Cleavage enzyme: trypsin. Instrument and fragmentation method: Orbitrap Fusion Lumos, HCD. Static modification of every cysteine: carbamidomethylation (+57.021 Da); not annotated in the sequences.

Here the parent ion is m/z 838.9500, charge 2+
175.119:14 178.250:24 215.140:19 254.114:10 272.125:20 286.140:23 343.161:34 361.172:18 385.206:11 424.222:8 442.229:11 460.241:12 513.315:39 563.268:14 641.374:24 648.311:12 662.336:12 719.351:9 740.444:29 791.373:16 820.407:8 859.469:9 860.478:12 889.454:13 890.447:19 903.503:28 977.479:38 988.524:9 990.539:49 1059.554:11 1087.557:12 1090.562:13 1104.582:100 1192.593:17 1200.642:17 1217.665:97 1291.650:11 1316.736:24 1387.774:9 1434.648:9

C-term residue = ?
R, that is, arginine.

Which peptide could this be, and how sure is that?
TSTAVLNSYVQPVAAR [99%]

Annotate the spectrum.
{"y1": 175.119, "y5": 513.315, "y6": 641.374, "y7": 740.444, "y8": 903.503, "y9": 990.539, "y10": 1104.582, "y11": 1217.665, "y12": 1316.736, "y13": 1387.774, "b4": 361.172, "b5": 460.241, "y10-NH3": 1087.557, "y11-NH3": 1200.642, "b3-H2O": 272.125, "b4-H2O": 343.161, "b5-H2O": 442.229}
Likely co-fragmented peptide: LEDNNLSVEVTDEAK (2+, m/z 838.40): y5 563.268, y6 662.336, y8 890.447, y9 977.479, y10 1090.562